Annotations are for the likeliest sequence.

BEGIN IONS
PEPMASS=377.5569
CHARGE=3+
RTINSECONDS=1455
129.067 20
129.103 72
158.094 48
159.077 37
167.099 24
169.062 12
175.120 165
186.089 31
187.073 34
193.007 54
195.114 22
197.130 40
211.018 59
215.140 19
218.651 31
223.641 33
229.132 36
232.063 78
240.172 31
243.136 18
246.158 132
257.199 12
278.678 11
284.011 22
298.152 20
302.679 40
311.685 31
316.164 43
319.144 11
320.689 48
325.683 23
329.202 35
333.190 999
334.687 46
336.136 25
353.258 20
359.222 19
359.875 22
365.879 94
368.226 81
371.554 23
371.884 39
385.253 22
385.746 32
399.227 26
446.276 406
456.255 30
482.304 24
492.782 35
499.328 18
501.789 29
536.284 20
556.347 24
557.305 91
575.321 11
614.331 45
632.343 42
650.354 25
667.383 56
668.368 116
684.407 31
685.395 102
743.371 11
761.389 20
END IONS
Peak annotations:
175.120 y1 +R
246.158 y2 +A
333.190 y3 +S
167.099 y3^2
446.276 y4 +I
223.641 y4^2
575.321 y5 +Q(+0.98)
632.343 y6 +G
761.389 y7 +E
501.789 y9^2 +KL
257.199 b2 +KK
129.103 b2^2
499.328 b4 +LE
556.347 b5 +G
278.678 b5^2
685.395 b6 +Q(+0.98)
158.094 y1-NH3
229.132 y2-NH3
316.164 y3-NH3
557.305 y5-H2O
614.331 y6-H2O
743.371 y7-H2O
492.782 y9-H2O^2
240.172 b2-NH3
353.258 b3-NH3
482.304 b4-NH3
667.383 b6-H2O
668.368 b6-NH3
334.687 b6-NH3^2
371.554 parent-H2O^3
371.884 parent-NH3^3
159.077 internal SA
169.062 internal EG-H2O
187.073 internal EG
215.140 internal LE-CO
243.136 internal LE
Top hit: KKLEGQ(+0.98)ISAR (very likely)
Modified residues: deamidation on Q6
Calculated mass: 1129.6455 Da
Explained intensity: 74%
Bond coverage: 9 of 9
Neutral mass: 1129.649 Da
Order taken from the database: none

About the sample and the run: Material from Homo sapiens was analysed. Proteins were proteolysed with trypsin. Fragmentation | HCD.